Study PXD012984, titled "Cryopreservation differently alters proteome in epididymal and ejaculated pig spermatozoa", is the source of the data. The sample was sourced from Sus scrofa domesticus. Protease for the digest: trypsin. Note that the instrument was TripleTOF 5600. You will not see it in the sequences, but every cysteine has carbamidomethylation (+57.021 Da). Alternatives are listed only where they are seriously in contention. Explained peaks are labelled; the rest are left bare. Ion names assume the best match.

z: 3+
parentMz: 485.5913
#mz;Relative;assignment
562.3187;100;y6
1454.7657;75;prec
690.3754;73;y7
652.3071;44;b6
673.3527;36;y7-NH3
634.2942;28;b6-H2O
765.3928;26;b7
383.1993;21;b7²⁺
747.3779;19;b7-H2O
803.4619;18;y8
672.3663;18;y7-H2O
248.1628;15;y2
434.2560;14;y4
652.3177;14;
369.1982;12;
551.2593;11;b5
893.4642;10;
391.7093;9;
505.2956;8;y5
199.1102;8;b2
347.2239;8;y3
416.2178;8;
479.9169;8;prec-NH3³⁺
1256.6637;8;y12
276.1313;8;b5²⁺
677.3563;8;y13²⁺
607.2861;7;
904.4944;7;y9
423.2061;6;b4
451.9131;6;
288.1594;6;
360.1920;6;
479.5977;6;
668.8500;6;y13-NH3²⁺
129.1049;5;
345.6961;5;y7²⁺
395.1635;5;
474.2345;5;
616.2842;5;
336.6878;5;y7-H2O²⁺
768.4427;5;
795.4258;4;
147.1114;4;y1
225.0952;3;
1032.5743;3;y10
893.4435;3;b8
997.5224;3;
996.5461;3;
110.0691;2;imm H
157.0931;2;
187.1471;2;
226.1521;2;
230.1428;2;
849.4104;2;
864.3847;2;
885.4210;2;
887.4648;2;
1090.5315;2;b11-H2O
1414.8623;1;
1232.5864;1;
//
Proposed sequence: TPSHQTLQGASVTK
Estimated confidence: firm
Calculated mass: 1453.7525 Da
Precursor error: -0.3 ppm
Measured neutral mass: 1453.752 Da